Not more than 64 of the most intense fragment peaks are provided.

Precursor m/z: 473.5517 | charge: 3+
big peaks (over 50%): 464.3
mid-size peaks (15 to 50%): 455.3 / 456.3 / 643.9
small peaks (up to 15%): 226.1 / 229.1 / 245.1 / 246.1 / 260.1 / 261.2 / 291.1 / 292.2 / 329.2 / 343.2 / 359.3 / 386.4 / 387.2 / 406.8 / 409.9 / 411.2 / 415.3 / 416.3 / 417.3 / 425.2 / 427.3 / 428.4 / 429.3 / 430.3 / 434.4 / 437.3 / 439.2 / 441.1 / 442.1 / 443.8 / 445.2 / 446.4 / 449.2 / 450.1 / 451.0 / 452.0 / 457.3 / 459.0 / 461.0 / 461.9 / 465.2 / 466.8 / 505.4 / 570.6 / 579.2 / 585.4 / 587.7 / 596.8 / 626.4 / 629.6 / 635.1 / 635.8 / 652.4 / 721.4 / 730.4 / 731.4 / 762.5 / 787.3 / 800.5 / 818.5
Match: LIDNNSNKEEEN
Match probability: 0.99
Competing matches: n/a
Formula: C56H91N17O26 | Explained intensity: 10% | Bonds covered: 4 of 11 | Neutral mass: 1417.633 Da
Explained peaks: 643.9: b11++, 635.1: b11-H2O++, 762.5: y6, 596.8: y10++, 425.2: y7++

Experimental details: Sample from Clostridioides difficile 630. The study establishes 15N metabolic labeling for relative protein quantification in Clostridioides difficile 630Δerm. Cytosolic proteomes of cells grown in complex medium (BHI) and two minimal media (CDMM, CDCM), harvested in late exponential and early stationary phase in biological triplicates, were spiked with a 15N-labelled heavy standard and compared with label-free quantification (NSAF, LFQ). Recorded for this sample: strain: 630Δerm; material: cells; extract: cytosolic protein fraction; medium: brain heart infusion (BHI) complex medium; time: late exponential phase; internal standard: 15N-labelled cells grown on 15N-CDCM. The protease here was trypsin. MS/MS on LTQ Orbitrap Velos, fragmentation by CID. The fragment scans are low resolution (about ±0.5 m/z).